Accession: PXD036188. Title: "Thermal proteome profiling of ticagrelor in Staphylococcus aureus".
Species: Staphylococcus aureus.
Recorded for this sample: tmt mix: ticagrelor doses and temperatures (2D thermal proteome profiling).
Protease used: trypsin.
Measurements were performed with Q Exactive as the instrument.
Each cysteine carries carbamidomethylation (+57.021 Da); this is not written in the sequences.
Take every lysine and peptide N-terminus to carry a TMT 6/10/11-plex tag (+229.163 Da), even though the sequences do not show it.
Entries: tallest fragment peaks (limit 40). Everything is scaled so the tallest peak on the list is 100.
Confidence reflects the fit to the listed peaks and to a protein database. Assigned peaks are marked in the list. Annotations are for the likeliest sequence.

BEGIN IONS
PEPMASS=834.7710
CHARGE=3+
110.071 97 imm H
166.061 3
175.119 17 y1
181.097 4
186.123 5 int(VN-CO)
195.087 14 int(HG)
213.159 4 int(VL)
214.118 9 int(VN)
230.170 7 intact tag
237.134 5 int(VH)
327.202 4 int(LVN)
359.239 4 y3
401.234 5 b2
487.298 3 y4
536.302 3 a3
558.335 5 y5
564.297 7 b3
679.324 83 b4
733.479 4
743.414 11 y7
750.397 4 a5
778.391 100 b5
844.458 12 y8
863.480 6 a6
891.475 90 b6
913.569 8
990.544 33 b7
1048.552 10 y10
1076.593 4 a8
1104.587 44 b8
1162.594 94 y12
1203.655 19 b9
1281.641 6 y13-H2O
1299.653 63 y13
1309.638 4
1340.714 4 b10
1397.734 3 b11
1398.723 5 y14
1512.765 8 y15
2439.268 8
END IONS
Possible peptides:
* GNYDVLVNVHGGGFTGQAQAIR (0.99)
Precursor mass error: -2.7 ppm | Cleavages seen: 17 of 21 | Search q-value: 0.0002 | Protein: Small ribosomal subunit protein uS9 (rpsI, P66645) | Location: 59-80 | Precursor neutral mass: 2501.291 Da | Residues whose order the peaks leave open: G1-N2, G13-F14, G16-Q17, A20-I21